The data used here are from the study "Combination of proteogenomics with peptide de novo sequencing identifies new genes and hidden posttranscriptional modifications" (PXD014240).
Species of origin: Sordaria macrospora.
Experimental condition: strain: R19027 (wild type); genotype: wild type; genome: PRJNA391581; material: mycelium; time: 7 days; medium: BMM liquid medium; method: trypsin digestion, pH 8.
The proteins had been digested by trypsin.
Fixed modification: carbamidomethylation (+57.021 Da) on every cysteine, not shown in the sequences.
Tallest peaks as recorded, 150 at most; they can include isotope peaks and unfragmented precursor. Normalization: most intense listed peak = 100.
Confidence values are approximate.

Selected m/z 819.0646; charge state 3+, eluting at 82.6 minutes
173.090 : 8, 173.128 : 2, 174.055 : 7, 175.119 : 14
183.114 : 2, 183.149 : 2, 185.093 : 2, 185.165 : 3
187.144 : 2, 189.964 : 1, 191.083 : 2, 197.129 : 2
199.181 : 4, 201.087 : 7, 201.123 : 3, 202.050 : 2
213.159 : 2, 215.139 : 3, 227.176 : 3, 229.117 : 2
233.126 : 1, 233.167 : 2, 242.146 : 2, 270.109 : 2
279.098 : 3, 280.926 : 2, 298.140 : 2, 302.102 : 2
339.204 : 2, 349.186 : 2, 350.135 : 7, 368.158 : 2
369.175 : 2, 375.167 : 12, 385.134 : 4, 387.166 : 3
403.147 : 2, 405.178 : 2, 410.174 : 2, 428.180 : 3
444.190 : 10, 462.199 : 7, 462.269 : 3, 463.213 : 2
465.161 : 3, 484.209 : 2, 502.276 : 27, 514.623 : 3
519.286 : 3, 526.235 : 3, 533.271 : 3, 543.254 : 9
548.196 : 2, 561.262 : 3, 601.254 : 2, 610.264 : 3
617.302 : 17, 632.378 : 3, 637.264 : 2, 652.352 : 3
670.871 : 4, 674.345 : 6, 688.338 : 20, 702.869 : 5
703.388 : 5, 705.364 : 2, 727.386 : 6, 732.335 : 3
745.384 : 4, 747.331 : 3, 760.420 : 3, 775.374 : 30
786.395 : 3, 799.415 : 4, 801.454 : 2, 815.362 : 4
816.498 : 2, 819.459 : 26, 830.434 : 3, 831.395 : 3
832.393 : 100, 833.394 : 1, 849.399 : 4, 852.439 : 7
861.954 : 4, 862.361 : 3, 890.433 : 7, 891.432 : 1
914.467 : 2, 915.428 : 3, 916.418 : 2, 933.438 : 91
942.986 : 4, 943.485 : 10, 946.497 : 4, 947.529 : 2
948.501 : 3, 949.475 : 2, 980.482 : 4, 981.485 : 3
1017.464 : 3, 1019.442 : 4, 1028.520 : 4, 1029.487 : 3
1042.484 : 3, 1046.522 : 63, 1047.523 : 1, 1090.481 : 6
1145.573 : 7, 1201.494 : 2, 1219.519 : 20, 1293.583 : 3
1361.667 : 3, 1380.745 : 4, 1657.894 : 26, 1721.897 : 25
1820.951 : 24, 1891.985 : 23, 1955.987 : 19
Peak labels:
y1 +R 175.119
y4 +NNV 502.276
y5 +D 617.302
y6 +A 688.338
y7 +S 775.374
y8 +G 832.393
y9 +T 933.438
y10 +I 1046.522
y13 +DTV 1361.667
b3 +GVW(+31.99) 375.167
b4 +S 462.199
b5 +V 561.262
b6 +L 674.345
b7 +A 745.384
y8-NH3 815.362
y9-H2O 915.428
y9-NH3 916.418
y10-H2O 1028.520
y10-NH3 1029.487
b4-H2O 444.190
b5-H2O 543.254
b7-H2O 727.386
b8-H2O 890.433
a5 533.271
int. TV-CO 173.128
int. TV-H2O 183.114
int. VL-CO 185.165
int. IT-CO 187.144
int. IT-H2O 197.129
int. TV 201.123
int. VL 213.159
int. IT 215.139
int. YD 279.098
int. AYD 350.135
int. VW(+31.99)S-H2O 387.166
int. DADT 403.147
int. VW(+31.99)S 405.178
int. YDAD 465.161
y8 iso1 833.394
b8-H2O iso1 891.432
y10 iso1 1047.523
Hits:
- GVW(+31.99)SVLAYDADTVITGSADNNVR: 85%
PTMs: dioxidation on W3
Molecular formula: C105H163N29O39
Matched intensity: 55%
Bond coverage: 14 of 22
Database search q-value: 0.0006
Protein match: Uncharacterized protein (SMACR_01567, A0A8S9A1I9)
Residues whose order the peaks leave open: G1-W3, Y8-A10, D11-V13, N20-V22